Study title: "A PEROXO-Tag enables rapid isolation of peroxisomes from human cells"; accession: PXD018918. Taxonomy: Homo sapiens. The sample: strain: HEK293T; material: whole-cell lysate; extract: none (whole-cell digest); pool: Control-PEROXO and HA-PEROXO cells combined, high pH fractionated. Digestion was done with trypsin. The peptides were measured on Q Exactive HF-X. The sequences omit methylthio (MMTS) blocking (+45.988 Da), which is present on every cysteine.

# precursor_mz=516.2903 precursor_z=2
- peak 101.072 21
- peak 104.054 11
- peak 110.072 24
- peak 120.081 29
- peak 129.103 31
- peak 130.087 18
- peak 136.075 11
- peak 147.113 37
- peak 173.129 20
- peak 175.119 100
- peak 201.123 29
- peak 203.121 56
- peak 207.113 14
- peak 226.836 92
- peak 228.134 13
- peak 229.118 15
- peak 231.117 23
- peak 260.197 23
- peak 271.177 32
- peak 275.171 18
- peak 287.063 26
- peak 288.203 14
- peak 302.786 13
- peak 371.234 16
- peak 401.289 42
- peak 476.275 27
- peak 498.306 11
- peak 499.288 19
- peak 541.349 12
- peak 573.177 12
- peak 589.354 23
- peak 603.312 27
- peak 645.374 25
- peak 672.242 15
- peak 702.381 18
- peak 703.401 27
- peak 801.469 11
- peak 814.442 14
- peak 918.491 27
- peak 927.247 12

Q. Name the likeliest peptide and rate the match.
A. LSQNISELK
Estimated confidence: almost certain, 99%

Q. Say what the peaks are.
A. 101.072 [imm(Q)], 129.103 [y1-H2O+], 130.087 [y1-NH3+], 147.113 [y1+], 173.129 [a2+], 201.123 [b2+], 260.197 [y2+], 371.234 [y3-H2O+], 476.275 [y4+], 589.354 [y5+], 703.401 [y6+], 814.442 [y7-NH3+], 918.491 [y8+]